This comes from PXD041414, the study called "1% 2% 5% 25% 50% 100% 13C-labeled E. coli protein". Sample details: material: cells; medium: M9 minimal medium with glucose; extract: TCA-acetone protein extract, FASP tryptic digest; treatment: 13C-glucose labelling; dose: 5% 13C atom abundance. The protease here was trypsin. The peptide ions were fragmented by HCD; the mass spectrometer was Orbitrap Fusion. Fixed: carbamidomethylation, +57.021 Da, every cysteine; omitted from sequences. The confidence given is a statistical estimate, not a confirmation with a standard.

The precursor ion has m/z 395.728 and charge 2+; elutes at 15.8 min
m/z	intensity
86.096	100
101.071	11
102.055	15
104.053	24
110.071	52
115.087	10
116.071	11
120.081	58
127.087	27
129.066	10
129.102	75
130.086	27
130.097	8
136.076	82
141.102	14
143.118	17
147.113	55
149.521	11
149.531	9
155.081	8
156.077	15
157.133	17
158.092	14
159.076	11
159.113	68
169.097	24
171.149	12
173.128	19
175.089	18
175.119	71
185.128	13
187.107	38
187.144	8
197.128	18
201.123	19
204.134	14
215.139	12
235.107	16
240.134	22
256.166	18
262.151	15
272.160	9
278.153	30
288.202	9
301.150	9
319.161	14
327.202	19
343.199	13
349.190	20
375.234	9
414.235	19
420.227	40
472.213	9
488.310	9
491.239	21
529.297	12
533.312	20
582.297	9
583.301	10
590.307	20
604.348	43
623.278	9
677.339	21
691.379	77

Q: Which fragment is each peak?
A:
| m/z | ion |
|---|---|
| 86.096 | L/I immonium |
| 104.053 | M immonium |
| 129.102 | y1-H2O |
| 130.086 | y1-NH3 |
| 147.113 | y1 |
| 159.113 | a2 |
| 169.097 | b2-H2O |
| 187.107 | b2 |
| 240.134 | b3-H2O |
| 256.166 | internal-AIA |
| 272.160 | internal-SAI |
| 278.153 | y2 |
| 327.202 | internal-AIAA |
| 343.199 | internal-SAIA |
| 349.190 | y3 |
| 420.227 | y4 |
| 533.312 | y5 |
| 604.348 | y6 |
| 691.379 | y7 |

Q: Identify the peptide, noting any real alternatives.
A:
* VSAIAAMK	firm, 99%